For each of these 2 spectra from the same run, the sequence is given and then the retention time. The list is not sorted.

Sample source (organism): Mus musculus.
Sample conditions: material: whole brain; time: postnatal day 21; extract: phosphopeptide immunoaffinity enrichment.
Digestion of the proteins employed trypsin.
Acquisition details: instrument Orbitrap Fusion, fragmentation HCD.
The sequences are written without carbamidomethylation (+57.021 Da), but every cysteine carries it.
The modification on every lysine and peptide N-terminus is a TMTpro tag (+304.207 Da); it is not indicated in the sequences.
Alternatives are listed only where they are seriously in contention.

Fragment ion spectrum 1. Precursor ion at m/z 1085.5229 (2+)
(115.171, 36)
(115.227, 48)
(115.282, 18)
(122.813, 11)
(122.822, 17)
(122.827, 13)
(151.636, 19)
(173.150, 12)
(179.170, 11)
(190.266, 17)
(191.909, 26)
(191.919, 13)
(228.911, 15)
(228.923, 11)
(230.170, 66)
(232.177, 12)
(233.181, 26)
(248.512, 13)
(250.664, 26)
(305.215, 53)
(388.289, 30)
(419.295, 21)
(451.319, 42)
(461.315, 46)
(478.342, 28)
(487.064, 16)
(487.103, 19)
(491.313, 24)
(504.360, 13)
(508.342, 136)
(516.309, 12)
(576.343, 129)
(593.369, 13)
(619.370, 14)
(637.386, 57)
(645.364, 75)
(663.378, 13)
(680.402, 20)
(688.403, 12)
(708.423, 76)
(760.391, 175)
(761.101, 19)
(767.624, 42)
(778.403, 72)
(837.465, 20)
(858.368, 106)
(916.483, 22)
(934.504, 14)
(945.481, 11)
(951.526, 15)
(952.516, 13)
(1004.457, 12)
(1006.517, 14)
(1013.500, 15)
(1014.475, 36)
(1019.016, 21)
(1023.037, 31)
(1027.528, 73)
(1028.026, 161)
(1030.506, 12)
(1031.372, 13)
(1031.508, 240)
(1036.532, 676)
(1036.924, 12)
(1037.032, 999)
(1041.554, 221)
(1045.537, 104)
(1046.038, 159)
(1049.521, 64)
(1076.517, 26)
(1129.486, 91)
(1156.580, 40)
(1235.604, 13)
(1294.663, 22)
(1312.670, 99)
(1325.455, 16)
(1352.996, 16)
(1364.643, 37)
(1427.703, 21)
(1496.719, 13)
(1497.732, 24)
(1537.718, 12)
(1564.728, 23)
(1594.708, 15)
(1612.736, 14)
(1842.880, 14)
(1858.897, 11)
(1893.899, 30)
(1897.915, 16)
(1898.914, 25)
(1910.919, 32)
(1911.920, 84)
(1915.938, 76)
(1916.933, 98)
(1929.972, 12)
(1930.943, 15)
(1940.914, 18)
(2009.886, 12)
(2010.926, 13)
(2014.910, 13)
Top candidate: RDS[Phospho]DGVDGFEAEGK
Confidence in the match: high, 99%
Assignments:
305.215 cleaved tag
451.319 y1
461.315 b1
491.313 y2-NH3
508.342 y2
576.343 b2
619.370 y3-H2O
637.386 y3
645.364 b3-H3PO4
708.423 y4
760.391 b4-H3PO4
837.465 y5
858.368 b4
916.483 b6-H3PO4
1031.508 b7-H3PO4
1036.532 p-H3PO4++
1037.032 p-H3PO4++ 13C
1041.554 y7
1076.517 p-H2O++
1129.486 b7
1156.580 y8
1235.604 b9-H3PO4
1294.663 y10-H2O
1312.670 y10
1364.643 b10-H3PO4
1427.703 y11
1496.719 y12-H3PO4
1564.728 b12-H3PO4
1594.708 y12
Retention time: 60.7 min

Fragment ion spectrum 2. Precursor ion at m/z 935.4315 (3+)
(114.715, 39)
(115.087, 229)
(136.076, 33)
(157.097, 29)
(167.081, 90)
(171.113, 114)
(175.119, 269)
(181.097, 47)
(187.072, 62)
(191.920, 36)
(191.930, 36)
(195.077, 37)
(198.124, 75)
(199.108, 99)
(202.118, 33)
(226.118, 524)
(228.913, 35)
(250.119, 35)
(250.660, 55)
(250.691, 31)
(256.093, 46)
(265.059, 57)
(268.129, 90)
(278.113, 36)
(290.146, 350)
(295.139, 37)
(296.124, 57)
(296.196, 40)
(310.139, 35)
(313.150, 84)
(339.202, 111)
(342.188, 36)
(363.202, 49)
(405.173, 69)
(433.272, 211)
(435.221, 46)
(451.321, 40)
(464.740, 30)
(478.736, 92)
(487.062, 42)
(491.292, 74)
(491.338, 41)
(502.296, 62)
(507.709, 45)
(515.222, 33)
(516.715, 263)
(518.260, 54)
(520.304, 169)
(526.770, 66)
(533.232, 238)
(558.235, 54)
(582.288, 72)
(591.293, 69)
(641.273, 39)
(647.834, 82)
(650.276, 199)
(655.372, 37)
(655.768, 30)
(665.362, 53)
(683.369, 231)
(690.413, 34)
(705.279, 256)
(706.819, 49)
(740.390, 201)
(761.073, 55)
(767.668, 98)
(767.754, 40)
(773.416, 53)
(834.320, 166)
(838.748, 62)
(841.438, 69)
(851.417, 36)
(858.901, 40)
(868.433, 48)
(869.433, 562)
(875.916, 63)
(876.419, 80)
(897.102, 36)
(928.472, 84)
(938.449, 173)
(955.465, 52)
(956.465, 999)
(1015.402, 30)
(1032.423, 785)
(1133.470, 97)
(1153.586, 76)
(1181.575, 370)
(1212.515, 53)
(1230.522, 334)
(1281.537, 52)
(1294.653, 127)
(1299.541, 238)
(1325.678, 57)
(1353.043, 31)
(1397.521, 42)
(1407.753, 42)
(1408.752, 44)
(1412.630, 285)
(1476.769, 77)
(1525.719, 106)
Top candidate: QSYGESPQLLS[Phospho]PTPTEGDQDDR
Confidence in the match: high, 99%
Assignments:
136.076 immonium Y
171.113 internal PT-CO
175.119 y1
181.097 internal PT-H2O
187.072 internal GE
198.124 internal PQ-CO
199.108 internal PT
226.118 internal PQ
265.059 internal S[Phospho]P
290.146 y2
295.139 internal SPQ-H2O
313.150 internal SPQ
339.202 internal PQL
405.173 y3
433.272 b1
502.296 b2-H2O
507.709 y9-H2O++
515.222 y4-H2O
516.715 y9++
520.304 b2
533.232 y4
558.235 y10-H2O++
650.276 y12-H3PO4++
655.372 a3
665.362 b3-H2O
683.369 b3
705.279 y6
706.819 y13-H3PO4++
740.390 b4
834.320 y7
841.438 a5
851.417 b5-H2O
869.433 b5
875.916 y16-H3PO4++
876.419 y16-H3PO4++ 13C
928.472 a6
938.449 b6-H2O
956.465 b6
1015.402 y9-NH3
1032.423 y9
1133.470 y10
1153.586 a8
1181.575 b8
1212.515 y11-H2O
1230.522 y11
1294.653 b9
1299.541 y12-H3PO4
1397.521 y12
1407.753 b10
1408.752 b10 13C
1412.630 y13-H3PO4
1476.769 b11-H3PO4
1525.719 y14-H3PO4
Retention time: 83.1 min